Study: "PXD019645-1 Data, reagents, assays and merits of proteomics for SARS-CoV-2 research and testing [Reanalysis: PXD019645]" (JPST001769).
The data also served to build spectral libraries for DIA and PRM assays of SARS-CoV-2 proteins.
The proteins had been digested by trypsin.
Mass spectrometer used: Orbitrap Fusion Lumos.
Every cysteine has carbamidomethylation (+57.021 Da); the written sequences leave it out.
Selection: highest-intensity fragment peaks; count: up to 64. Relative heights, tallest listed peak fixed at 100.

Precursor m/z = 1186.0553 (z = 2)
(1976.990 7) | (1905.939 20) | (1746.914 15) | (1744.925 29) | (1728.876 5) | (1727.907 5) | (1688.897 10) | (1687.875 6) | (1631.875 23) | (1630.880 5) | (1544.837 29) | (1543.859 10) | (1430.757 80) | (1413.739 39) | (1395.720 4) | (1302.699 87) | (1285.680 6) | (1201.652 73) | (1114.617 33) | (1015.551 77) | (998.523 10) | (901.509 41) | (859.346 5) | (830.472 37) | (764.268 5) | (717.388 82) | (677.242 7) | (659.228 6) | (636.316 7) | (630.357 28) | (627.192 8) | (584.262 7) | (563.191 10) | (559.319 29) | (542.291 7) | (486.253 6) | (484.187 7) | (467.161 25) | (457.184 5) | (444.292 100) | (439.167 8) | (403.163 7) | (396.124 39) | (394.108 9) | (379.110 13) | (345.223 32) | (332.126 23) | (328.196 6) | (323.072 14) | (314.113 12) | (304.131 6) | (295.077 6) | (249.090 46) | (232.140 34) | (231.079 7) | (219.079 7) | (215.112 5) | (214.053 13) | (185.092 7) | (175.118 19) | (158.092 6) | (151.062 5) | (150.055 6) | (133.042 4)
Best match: TM[Oxidation]M[Oxidation]ACGGSIQTSVNALSADVLGR - firm
Molecular formula: C94H163N29O36S3; Explained intensity: 81%; Order not shown by the fragments: T1-M2, S8-I9
Assignments:
133.042	immonium C(cam)
158.092	y1-NH3+
175.118	y1+
185.092	b2-CH4SO+
215.112	y2-NH3+
219.079	M[Oxidation]A internal
231.079	b2-H2O+
232.140	y2+
249.090	b2+
295.077	M[Oxidation]M[Oxidation] internal
328.196	y3-NH3+
332.126	b3-CH4SO+
345.223	y3+
379.110	M[Oxidation]AC internal
396.124	b3+
403.163	b4-CH4SO+
439.167	a4+
444.292	y4+
467.161	b4+
542.291	y5-NH3+
559.319	y5+
563.191	b5-CH4SO+
627.192	b5+
630.357	y6+
717.388	y7+
764.268	b8-CH4SO+
830.472	y8+
901.509	y9+
998.523	y10-NH3+
1015.551	y10+
1114.617	y11+
1201.652	y12+
1285.680	y13-NH3+
1302.699	y13+
1413.739	y14-NH3+
1430.757	y14+
1630.880	y16+
1744.925	y18+